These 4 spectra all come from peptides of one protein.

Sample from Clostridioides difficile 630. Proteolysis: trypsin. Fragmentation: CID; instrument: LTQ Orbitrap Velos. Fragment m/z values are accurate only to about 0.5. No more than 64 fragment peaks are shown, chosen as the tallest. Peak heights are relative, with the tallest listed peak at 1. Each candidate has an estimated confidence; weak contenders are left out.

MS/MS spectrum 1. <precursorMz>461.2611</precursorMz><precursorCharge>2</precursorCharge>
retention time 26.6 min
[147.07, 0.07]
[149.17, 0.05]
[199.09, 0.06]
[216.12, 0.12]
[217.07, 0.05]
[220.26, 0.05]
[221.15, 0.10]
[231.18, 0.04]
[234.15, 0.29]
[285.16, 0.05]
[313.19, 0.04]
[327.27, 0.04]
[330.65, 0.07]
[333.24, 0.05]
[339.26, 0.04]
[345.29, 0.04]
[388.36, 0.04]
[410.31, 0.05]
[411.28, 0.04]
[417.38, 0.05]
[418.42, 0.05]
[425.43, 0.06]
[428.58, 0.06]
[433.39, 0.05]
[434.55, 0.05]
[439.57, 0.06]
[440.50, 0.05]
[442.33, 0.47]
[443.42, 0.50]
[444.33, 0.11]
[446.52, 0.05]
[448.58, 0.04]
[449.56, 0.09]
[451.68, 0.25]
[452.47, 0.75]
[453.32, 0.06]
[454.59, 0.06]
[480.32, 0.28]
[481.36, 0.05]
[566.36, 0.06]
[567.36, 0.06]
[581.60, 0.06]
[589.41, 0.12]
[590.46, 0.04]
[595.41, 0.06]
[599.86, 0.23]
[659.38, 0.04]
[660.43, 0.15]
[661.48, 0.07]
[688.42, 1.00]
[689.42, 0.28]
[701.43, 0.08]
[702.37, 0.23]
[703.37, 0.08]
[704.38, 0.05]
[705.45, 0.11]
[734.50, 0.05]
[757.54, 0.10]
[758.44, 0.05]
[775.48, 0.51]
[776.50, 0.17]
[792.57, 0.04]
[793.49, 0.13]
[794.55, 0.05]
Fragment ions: 147.07 -> y1, 234.15 -> y2, 333.24 -> y3, 480.32 -> y4, 595.41 -> y5, 327.27 -> b3, 442.33 -> b4, 589.41 -> b5, 688.42 -> b6, 775.48 -> b7, 216.12 -> y2-H2O, 734.50 -> y6-NH3, 757.54 -> b7-H2O, 660.43 -> a6, 452.47 -> prec-H2O^2, 481.36 -> y4 13C, 590.46 -> b5 13C, 689.42 -> b6 13C, 776.50 -> b7 13C
Best candidate: AVRDFVSK (99%)

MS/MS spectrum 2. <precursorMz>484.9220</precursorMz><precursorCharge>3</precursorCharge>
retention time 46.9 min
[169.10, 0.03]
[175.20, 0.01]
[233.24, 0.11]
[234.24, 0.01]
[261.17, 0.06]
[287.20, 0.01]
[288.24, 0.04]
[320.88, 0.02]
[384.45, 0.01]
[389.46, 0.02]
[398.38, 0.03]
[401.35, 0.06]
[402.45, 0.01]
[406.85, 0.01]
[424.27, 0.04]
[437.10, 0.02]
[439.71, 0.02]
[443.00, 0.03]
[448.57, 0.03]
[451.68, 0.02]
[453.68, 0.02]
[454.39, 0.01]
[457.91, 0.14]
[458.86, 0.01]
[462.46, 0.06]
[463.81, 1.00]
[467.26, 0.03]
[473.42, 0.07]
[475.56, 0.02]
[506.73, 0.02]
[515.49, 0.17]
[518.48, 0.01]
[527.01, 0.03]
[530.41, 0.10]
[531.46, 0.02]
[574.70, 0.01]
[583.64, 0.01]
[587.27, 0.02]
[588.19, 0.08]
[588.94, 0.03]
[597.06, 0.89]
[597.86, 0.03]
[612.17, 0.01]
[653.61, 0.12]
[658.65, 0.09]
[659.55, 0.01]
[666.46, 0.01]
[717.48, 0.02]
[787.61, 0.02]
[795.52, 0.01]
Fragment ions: 288.24 -> y2, 401.35 -> y3, 530.41 -> y4, 515.49 -> y8^2, 597.06 -> y9^2, 653.61 -> y10^2, 261.17 -> b2, 424.27 -> b3, 462.46 -> b7^2, 527.01 -> b8^2, 233.24 -> a2, 588.19 -> y9-H2O^2 or y9-NH3^2, 402.45 -> y3 13C, 531.46 -> y4 13C
Best candidate: M[+15.9949]LYNKEQELLR (99%)

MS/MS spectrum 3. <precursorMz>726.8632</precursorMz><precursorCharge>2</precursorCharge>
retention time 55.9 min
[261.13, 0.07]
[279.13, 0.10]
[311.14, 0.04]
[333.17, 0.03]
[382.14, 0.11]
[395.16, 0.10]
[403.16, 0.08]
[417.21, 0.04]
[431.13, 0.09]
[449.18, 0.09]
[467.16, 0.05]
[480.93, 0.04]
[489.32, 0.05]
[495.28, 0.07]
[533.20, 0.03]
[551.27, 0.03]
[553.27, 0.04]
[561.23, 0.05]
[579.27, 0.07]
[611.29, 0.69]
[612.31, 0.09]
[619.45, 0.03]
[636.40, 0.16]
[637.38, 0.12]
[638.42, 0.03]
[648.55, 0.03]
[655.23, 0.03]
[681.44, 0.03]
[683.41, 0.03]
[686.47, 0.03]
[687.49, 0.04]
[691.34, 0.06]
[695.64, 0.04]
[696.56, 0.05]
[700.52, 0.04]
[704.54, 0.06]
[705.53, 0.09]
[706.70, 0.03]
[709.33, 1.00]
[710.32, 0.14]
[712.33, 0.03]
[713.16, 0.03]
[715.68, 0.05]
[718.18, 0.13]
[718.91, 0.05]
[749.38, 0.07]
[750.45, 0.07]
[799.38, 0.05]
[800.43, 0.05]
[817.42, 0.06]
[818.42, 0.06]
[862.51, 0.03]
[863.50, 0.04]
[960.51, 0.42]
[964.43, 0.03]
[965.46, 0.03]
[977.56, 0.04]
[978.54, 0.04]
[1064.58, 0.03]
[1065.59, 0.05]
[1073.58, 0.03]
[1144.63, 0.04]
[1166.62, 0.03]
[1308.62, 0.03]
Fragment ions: 489.32 -> y4, 636.40 -> y5, 749.38 -> y6, 862.51 -> y7, 977.56 -> y8, 1064.58 -> y9, 704.54 -> b7, 817.42 -> b8, 964.43 -> b9, 619.45 -> y5-NH3, 960.51 -> y8-NH3, 686.47 -> b7-H2O, 799.38 -> b8-H2O, 1065.59 -> a10, 718.18 -> prec-H2O^2
Best candidate: GTETSDLIFENVK (99%)

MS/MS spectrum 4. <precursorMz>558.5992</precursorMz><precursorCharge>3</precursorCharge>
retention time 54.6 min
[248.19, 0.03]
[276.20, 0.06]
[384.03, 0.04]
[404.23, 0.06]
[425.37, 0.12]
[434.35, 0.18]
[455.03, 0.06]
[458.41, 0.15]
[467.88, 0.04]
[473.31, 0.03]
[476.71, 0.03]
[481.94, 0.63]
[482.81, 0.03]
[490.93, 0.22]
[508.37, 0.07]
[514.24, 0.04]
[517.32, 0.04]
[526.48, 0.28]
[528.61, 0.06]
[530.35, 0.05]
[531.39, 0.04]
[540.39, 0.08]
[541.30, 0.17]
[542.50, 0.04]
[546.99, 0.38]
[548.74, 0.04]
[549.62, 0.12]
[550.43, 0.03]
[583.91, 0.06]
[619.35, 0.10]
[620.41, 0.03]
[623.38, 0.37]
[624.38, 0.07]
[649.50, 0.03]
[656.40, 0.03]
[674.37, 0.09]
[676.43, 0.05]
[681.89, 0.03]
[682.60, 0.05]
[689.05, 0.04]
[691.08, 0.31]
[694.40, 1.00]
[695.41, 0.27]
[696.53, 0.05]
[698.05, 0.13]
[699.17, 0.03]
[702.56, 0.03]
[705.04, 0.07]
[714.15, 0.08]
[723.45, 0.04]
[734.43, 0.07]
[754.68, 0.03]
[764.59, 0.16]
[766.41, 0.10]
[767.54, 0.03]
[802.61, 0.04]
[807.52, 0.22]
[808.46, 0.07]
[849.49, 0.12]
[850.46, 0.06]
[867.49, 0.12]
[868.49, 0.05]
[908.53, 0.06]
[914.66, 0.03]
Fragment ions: 508.37 -> y4, 623.38 -> y5, 694.40 -> y6, 807.52 -> y7, 404.23 -> y7^2, 908.53 -> y8, 276.20 -> b2, 619.35 -> b5, 766.41 -> b6, 867.49 -> b7, 434.35 -> b7^2, 490.93 -> b8^2, 526.48 -> b9^2, 714.15 -> b12^2, 764.59 -> b13^2, 691.08 -> y12-H2O^2, 473.31 -> b4-H2O, 849.49 -> b7-H2O, 425.37 -> b7-H2O^2, 481.94 -> b8-H2O^2, 620.41 -> b5 13C, 624.38 -> y5 13C, 695.41 -> y6 13C, 767.54 -> b6 13C, 808.46 -> y7 13C, 868.49 -> b7 13C
Best candidate: FQNTQFTIADMETK (99%)

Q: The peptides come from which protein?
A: Acyl-CoA dehydrogenase, short-chain specific (acdB, Q188I5).

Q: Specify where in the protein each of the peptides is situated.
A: MLYNKEQELLR (1-11), AVRDFVSK (13-20), GTETSDLIFENVK (204-216), FQNTQFTIADMETK (276-289).

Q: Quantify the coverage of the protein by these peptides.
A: 12% of the protein: 46 of 377 residues.